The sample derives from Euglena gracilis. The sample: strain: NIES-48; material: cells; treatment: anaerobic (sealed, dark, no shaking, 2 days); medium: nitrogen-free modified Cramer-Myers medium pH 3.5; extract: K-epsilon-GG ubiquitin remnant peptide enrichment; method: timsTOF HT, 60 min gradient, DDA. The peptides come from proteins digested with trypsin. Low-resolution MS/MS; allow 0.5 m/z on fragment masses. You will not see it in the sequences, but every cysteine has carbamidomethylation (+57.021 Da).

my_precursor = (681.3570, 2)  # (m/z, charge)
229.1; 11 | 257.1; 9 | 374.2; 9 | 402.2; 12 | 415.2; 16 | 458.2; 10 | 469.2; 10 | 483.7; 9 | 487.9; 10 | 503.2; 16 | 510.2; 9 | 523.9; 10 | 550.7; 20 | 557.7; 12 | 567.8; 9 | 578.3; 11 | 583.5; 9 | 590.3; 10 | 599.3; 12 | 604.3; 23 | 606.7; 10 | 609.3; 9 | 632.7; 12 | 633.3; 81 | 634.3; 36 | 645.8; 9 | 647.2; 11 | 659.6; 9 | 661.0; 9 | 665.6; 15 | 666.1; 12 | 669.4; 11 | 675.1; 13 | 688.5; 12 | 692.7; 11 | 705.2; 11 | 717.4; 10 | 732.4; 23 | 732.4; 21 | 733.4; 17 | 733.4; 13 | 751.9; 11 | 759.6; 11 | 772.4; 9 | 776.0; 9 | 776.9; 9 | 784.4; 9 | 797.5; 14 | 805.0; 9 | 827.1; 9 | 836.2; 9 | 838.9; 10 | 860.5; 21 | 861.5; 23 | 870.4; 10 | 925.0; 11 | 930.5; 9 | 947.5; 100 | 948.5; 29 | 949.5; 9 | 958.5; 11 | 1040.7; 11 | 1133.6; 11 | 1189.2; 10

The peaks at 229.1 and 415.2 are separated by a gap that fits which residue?
The match is tryptophan (W): gap 186.1, residue mass 186.1.

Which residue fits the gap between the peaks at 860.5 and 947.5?
Subtraction gives 87.0, which matches the residue mass of serine (S) (87.0).

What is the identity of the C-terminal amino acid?
Lysine, written K.

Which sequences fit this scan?
DLWSQVSTANLK
Assignment confidence: very high, 99%

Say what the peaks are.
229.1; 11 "b2+" | 257.1; 9 "none" | 374.2; 9 "y3+" | 402.2; 12 "none" | 415.2; 16 "b3+" | 458.2; 10 "none" | 469.2; 10 "none" | 483.7; 9 "none" | 487.9; 10 "none" | 503.2; 16 "none" | 510.2; 9 "none" | 523.9; 10 "none" | 550.7; 20 "none" | 557.7; 12 "none" | 567.8; 9 "none" | 578.3; 11 "none" | 583.5; 9 "none" | 590.3; 10 "none" | 599.3; 12 "none" | 604.3; 23 "none" | 606.7; 10 "none" | 609.3; 9 "none" | 632.7; 12 "none" | 633.3; 81 "y6+" | 634.3; 36 "y6+ iso1" | 645.8; 9 "none" | 647.2; 11 "none" | 659.6; 9 "none" | 661.0; 9 "none" | 665.6; 15 "none" | 666.1; 12 "none" | 669.4; 11 "none" | 675.1; 13 "none" | 688.5; 12 "none" | 692.7; 11 "none" | 705.2; 11 "none" | 717.4; 10 "none" | 732.4; 23 "y7+" | 732.4; 21 "none" | 733.4; 17 "none" | 733.4; 13 "none" | 751.9; 11 "none" | 759.6; 11 "none" | 772.4; 9 "none" | 776.0; 9 "none" | 776.9; 9 "none" | 784.4; 9 "none" | 797.5; 14 "none" | 805.0; 9 "none" | 827.1; 9 "none" | 836.2; 9 "none" | 838.9; 10 "none" | 860.5; 21 "y8+" | 861.5; 23 "none" | 870.4; 10 "none" | 925.0; 11 "none" | 930.5; 9 "y9-NH3+" | 947.5; 100 "y9+" | 948.5; 29 "y9+ iso1" | 949.5; 9 "none" | 958.5; 11 "none" | 1040.7; 11 "none" | 1133.6; 11 "y10+" | 1189.2; 10 "none"

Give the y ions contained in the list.
y3, y6, y7, y8, y9 and y10.

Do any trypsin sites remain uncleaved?
No missed cleavages.

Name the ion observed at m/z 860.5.
The m/z 860.5 peak is y8+, meaning the last 8 residues (QVSTANLK), charge 1+.

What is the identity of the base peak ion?
m/z 947.5 is labelled y9+, which refers to the last 9 residues (SQVSTANLK), charge 1+.